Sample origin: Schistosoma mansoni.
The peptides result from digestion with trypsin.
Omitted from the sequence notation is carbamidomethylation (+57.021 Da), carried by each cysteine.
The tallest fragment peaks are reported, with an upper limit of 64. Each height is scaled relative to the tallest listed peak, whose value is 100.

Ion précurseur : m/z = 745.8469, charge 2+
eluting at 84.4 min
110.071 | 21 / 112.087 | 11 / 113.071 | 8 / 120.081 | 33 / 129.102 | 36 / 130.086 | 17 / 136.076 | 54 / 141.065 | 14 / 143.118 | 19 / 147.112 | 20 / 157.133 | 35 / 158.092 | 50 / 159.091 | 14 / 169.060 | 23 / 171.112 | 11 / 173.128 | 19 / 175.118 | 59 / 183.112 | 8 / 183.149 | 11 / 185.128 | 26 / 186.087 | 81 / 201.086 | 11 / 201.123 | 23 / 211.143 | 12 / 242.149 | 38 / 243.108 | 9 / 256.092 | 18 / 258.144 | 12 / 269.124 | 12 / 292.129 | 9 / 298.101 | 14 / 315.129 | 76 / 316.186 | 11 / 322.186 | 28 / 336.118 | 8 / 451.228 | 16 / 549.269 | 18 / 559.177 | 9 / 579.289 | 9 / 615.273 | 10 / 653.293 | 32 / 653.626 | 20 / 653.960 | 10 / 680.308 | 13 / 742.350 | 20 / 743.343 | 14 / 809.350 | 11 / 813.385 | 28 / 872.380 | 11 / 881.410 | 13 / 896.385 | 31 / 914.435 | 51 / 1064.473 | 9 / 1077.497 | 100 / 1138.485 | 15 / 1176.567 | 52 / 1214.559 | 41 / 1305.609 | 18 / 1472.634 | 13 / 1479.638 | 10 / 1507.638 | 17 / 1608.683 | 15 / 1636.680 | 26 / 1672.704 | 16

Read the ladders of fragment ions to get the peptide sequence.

The 2+ precursor at m/z 745.8469 corresponds to a neutral mass of 1489.679 Da.

Start at 19.018 (water plus a proton) and follow the y series from the C-terminus:
y1 175.118: +156.100 = R
y3 451.228: +276.110 = maybe E + F; order not shown
y4 579.289: +128.061 = Q
y5 742.350: +163.061 = Y
y6 813.385: +71.035 = A
y7 914.435: +101.050 = T
y8 1077.497: +163.062 = Y
y9 1176.567: +99.070 = V
y10 1305.609: +129.042 = E
Step from the final y ion to the whole peptide (MH+): 185.08 = maybe A + N, or G + Q; order not shown

b series (read from the N-terminus; start 1.007, a proton):
b2 186.087: +185.080 = maybe A + N, or G + Q; order not shown
b3 315.129: +129.042 = E

Combined: [185.080 Da]EVYTAYQ[276.110 Da]R. These steps give only the mass of each gap.

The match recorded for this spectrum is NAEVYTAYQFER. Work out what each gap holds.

- NA: calculated 185.080, observed 185.080
- FE: calculated 276.111, observed 276.110
Its calculated mass is 1489.684 Da, and the precursor gives 1489.679.

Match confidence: 0.99
Identified fragments: 112.087 is Imm-R-NH3, 120.081 is Imm-F, 136.076 is Imm-Y, 158.092 is a2, 169.060 is b2-NH3, 175.118 is y1, 186.087 is b2, 201.086 is internal-AE, 292.129 is internal-YQ, 298.101 is b3-NH3, 315.129 is b3, 451.228 is y3, 579.289 is y4, 680.308 is y11-NH3++, 742.350 is y5, 813.385 is y6, 914.435 is y7, 1077.497 is y8, 1176.567 is y9, 1305.609 is y10